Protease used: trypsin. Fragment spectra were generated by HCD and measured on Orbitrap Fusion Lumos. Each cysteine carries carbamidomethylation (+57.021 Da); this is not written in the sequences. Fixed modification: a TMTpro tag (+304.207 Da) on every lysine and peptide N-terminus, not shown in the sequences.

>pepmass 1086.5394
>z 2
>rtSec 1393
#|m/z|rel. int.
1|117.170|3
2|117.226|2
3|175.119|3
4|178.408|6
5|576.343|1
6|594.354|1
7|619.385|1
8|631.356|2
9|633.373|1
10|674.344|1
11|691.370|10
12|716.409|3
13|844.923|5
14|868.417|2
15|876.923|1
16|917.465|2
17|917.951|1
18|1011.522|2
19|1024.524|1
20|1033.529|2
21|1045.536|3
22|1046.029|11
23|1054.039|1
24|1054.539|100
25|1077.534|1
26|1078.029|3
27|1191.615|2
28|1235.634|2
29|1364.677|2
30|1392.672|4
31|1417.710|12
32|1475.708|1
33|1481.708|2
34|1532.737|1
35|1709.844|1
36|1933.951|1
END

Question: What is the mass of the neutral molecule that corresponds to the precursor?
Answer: 2171.064 Da [(m/z − 1.00728) × 2].

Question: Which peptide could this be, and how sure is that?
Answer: DRDPEAQFEM[Oxidation]PYVVR
Match confidence: 99%
Other possibilities: none

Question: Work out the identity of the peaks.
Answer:
m/z 175.119: y1
m/z 633.373: y5
m/z 1481.708: y12
m/z 876.923: y14++
m/z 576.343: b2
m/z 691.370: b3
m/z 917.465: b5
m/z 1392.672: b9
m/z 716.409: y6-CH4SO
m/z 1191.615: y10-CH4SO
m/z 1417.710: y12-CH4SO
m/z 1532.737: y13-CH4SO
m/z 844.923: y14-CH4SO++
m/z 868.417: y14-NH3++
m/z 674.344: b3-NH3
m/z 1475.708: b10-CH4SO
m/z 1933.951: b14-CH4SO
m/z 1364.677: a9
m/z 1054.539: precursor-CH4SO++
m/z 1077.534: precursor-H2O++
m/z 1078.029: precursor-NH3++

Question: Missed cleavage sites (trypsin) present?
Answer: 1 missed, following R2.

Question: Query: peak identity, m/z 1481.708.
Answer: m/z 1481.708 is identified as y12, representing the last 12 residues (PEAQFEMPYVVR), charge 1+.